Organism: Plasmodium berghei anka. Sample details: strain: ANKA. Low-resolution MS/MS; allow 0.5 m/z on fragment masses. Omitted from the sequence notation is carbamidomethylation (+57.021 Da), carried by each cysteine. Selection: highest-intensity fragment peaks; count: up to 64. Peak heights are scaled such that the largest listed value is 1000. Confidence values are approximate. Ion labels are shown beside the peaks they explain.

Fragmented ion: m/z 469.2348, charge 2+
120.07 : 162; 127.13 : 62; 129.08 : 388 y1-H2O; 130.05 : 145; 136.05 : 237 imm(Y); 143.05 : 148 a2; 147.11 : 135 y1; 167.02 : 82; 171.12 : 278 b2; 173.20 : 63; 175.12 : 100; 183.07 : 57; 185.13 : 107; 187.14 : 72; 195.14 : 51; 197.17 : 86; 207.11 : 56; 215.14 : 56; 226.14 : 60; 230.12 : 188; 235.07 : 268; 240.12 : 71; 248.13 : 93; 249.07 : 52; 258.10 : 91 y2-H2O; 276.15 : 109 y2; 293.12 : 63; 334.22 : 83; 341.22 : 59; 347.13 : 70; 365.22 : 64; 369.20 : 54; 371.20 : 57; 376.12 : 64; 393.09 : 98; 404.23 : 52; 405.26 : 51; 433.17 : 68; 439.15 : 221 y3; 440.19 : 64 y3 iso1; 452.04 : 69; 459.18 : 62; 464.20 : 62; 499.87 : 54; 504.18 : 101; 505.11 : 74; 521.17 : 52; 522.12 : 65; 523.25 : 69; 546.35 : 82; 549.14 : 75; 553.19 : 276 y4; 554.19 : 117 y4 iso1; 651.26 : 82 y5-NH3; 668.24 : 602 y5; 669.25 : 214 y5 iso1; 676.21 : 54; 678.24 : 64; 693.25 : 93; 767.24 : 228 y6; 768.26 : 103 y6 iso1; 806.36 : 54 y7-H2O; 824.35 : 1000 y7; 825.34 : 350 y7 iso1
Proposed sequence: IGVN[Deamidated]NYEK - uncertain or IGVNN[Deamidated]YEK - outside chance
Neutral mass: 936.455 Da